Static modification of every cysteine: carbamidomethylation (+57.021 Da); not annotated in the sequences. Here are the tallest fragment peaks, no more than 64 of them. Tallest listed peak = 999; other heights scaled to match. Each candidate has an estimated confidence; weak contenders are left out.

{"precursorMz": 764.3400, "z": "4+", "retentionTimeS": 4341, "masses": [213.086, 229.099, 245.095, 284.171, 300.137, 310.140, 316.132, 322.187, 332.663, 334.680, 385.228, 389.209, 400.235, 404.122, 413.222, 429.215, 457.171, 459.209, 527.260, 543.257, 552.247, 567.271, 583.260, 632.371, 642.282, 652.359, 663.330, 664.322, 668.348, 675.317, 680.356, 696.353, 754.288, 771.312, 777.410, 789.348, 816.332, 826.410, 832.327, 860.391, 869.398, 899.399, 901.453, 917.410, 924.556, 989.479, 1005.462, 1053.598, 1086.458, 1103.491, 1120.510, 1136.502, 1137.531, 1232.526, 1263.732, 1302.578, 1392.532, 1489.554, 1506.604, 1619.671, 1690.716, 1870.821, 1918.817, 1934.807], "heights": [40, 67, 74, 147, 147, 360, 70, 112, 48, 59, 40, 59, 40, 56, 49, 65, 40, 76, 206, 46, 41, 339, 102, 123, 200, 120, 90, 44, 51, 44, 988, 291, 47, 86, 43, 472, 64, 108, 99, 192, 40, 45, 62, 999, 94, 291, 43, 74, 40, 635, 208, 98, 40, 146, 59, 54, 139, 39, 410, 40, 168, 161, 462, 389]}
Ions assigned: 213.086 int. PD, 229.099 int. MP, 245.095 int. PM(ox), 284.171 y2, 310.140 int. PPD, 316.132 int. PM(ox)A, 322.187 b3, 389.209 b7(2+), 404.122 int. NCE, 413.222 y3, 429.215 b8-NH3(2+), 459.209 y8(2+), 527.260 y4, 543.257 int. PM(ox)AIN, 552.247 y9(2+), 567.271 b5, 642.282 y5, 652.359 a6, 663.330 b6-NH3, 680.356 b6, 777.410 b7, 789.348 y6, 860.391 y7, 899.399 y8-H2O, 917.410 y8, 989.479 b9, 1086.458 y9-NH3, 1103.491 y9, 1120.510 b10, 1232.526 y10, 1489.554 y12-NH3, 1506.604 y12, 1619.671 y13, 1690.716 y14, 1870.821 y16-CH4SO, 1934.807 y16
Sequences that fit:
* LAHMNLPPDMPM(ox)AINCEWGAFDNEHK (confidence 0.50)
* LAHMNLPPDM(ox)PMAINCEWGAFDNEHK (confidence 0.50)
Too few site-determining ions to place the modification firmly.
Protein match: Phosphotransferase (SMACR_05818, A0A8S8ZJH6)
Organism: Sordaria macrospora

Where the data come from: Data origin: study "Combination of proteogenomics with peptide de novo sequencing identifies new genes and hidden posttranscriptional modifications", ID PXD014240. This sample is of Sordaria macrospora origin. The sample: strain: R19027 (wild type); genotype: wild type; genome: PRJNA391581; material: mycelium; time: 7 days; medium: BMM liquid medium; method: trypsin digestion, pH 8. Enzymatic digestion was performed using trypsin.